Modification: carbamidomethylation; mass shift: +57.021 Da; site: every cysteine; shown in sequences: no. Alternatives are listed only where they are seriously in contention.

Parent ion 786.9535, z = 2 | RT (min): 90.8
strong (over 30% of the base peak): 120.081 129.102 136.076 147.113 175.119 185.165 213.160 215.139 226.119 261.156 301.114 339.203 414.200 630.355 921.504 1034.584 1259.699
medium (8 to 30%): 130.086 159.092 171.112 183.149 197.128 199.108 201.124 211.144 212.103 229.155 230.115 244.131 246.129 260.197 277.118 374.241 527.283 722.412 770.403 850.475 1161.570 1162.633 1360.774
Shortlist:
* LVTPQIAQEFSVLK	99%
Mods: none
Monoisotopic mass: 1571.8923 Da
Precursor error: +0.1 ppm
Intensity explained: 62%
Cleavages seen: 8 of 13
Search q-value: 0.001
Precursor neutral mass: 1571.892 Da
Marked peaks: 120.081 is immonium F, 129.102 is y1-H2O+, 130.086 is y1-NH3+, 147.113 is y1+, 171.112 is int. TP-CO, 185.165 is a2+, 199.108 is int. TP, 201.124 is int. VT, 213.160 is b2+, 226.119 is int. PQ, 260.197 is y2+, 277.118 is int. EF, 339.203 is int. PQI, 630.355 is y11++, 722.412 is y6+, 850.475 is y7+, 921.504 is y8+, 1034.584 is y9+, 1259.699 is y11+

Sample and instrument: Derived from Sporothrix sp. EVs lyophilized, bead-lysed in 8 M urea, reduced (DTT), alkylated (iodoacetamide), trypsin-digested, stage-tip desalted; nanoLC C18 90-min gradient on Orbitrap Exploris 480, DDA with HCD. Cleaved with trypsin. Note that the data were acquired on Orbitrap Exploris 480 with HCD fragmentation.